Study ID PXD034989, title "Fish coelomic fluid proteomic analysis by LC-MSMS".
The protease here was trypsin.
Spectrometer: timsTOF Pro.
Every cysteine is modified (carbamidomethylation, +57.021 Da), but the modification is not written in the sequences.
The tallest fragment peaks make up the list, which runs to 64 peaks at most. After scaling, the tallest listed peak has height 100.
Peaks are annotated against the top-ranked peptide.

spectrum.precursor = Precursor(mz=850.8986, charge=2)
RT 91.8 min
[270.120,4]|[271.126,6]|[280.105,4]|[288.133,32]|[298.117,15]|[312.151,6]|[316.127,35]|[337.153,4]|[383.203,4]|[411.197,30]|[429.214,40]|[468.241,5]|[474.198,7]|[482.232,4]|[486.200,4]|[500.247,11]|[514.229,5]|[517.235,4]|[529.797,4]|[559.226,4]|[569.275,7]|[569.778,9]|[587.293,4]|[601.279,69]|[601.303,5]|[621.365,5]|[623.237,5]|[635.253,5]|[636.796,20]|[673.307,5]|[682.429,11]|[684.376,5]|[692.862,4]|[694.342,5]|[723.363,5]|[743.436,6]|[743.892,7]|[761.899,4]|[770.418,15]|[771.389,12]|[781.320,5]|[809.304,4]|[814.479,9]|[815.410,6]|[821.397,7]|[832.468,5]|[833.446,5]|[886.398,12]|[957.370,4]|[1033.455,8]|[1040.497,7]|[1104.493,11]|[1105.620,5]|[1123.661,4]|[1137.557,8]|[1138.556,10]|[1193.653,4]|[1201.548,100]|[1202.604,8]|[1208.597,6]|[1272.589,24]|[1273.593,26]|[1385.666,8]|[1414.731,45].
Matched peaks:
288.133  a2
298.117  b2-18
316.127  b2
411.197  b3-18
429.214  b3
482.232  b4-18
500.247  b4
517.235  y7^2
569.275  y9-64^2
569.778  y9-64^2+i
601.279  y9^2
636.796  y10^2
809.304  internal-PAFCM(ox)W
815.410  b7
886.398  y6
1033.455  y7
1040.497  y8-64
1104.493  y8
1137.557  y9-64
1138.556  y9-64+i
1201.548  y9
1272.589  y10
1273.593  y10+i
1385.666  y11
Possible sequences:
1) EWIAPAFCM(ox)WFVK: almost certain
Chemical formula: C83H113N17O18S2 | Calculated monoisotopic mass: 1699.7891 Da | Error: -3.8 ppm | Share of listed intensity explained: 65% | Backbone bonds with an ion: 6 of 12 | Protein match: Carboxypeptidase B2 (cpb2, A0A6P6JKI6) | Position in protein: 185-197 | Precursor neutral mass: 1699.783 Da | Order not fixed by the main ion series: E1-W2, C8-K13